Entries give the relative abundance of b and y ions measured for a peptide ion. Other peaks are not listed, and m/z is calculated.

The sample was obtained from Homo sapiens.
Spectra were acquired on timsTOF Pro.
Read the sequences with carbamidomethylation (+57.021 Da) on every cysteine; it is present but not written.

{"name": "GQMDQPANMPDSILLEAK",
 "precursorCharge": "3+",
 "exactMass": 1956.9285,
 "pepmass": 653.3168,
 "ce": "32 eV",
 "peaks": [[347.193, 81, "y3"], [460.277, 59, "y4"], [493.282, 83, "y9^2+"], [560.213, 44, "b5"], [573.361, 67, "y5"], [657.266, 42, "b6"], [699.869, 100, "y13^2+"], [728.303, 62, "b7"], [773.477, 31, "y7"], [842.346, 93, "b8"], [888.504, 50, "y8"], [973.387, 49, "b9"], [985.556, 75, "y9"]]}

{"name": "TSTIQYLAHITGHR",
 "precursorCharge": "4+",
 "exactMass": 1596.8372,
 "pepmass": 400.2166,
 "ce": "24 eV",
 "peaks": [[452.759, 11, "y8^2+"], [470.247, 93, "y4"], [583.331, 51, "y5"], [615.330, 82, "b11^2+"], [720.390, 30, "y6"], [791.427, 100, "y7"], [904.511, 95, "y8"]]}

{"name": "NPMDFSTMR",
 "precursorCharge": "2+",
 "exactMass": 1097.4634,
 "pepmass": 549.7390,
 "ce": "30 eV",
 "peaks": [[306.159, 15, "y2"], [343.143, 27, "b3"], [407.207, 25, "y3"], [458.170, 24, "b4"], [494.239, 96, "y4"], [605.239, 19, "b5"], [641.308, 36, "y5"], [756.334, 100, "y6"], [887.375, 37, "y7"], [984.428, 13, "y8"]]}

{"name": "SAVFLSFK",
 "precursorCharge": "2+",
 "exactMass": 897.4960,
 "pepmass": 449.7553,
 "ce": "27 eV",
 "peaks": [[258.145, 18, "b3"], [294.181, 4, "y2"], [381.213, 48, "y3"], [405.213, 15, "b4"], [494.297, 40, "y4"], [641.366, 100, "y5"], [740.434, 47, "y6"], [811.471, 14, "y7"]]}